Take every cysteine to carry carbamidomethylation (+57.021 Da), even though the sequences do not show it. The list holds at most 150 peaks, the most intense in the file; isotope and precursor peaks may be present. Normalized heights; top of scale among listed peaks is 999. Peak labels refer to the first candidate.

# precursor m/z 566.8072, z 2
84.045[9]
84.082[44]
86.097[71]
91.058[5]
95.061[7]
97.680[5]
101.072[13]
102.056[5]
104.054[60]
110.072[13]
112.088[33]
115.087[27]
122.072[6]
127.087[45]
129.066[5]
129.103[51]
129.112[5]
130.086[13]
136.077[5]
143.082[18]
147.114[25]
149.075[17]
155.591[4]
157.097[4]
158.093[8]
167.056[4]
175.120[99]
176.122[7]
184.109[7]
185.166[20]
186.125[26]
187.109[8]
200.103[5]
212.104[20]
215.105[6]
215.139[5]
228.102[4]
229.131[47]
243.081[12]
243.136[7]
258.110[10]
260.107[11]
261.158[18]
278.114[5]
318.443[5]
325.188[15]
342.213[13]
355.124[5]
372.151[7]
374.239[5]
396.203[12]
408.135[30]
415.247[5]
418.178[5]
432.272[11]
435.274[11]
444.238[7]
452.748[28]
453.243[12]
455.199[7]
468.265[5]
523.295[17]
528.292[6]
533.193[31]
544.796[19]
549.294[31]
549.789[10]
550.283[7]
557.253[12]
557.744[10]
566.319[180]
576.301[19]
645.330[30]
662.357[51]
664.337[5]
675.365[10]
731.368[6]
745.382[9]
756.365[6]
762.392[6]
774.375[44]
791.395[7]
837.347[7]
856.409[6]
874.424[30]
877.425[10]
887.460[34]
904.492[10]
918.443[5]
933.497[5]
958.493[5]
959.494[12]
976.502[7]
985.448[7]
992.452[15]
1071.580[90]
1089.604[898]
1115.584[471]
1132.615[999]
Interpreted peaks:
- y1 +R, 175.120
- y3 +TR, 432.272
- y5 +TE, 662.357
- y6 +E, 791.395
- y6²⁺, 396.203
- y7 +L, 904.492
- y7²⁺, 452.748
- b2 +[+43.0058]-GK, 229.131
- b3 +L, 342.213
- b8, 958.493
- y1-NH3, 158.093
- y3-NH3, 415.247
- y5-NH3, 645.330
- y6-NH3, 774.375
- y7-NH3, 887.460
- y7-NH3²⁺, 444.238
- b2-NH3, 212.104
- b3-NH3, 325.188
- b4-H2O, 453.243
- p, 1132.615
- imm E-H2O, 84.045
- imm K-NH3, 84.082
- imm L/I, 86.097
- imm E, 102.056
- imm R-NH3, 112.088
- y1 isotope, 176.122
Candidates:
1. [+43.0058]-GKLETETRR [20%]
2. GK[+43.0058]LETETRR [20%]
Too few site-determining ions to place the modification firmly.
Measured neutral mass: 1131.600 Da

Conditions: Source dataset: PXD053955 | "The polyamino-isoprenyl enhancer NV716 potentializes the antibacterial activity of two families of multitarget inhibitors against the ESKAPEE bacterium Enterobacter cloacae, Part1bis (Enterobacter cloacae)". The sample comes from Enterobacter cloacae. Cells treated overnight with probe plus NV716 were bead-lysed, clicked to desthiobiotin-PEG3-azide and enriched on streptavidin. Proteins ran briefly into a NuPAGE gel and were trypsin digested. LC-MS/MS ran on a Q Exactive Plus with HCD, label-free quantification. Recorded for this sample: strain: ATCC 23355; material: cell lysate; extract: streptavidin enrichment of click-labelled proteins. Proteolysis was carried out with trypsin. The instrument in this experiment was Q Exactive Plus. Processing: isotope clusters collapsed and converted to charge 1; other peaks left as measured.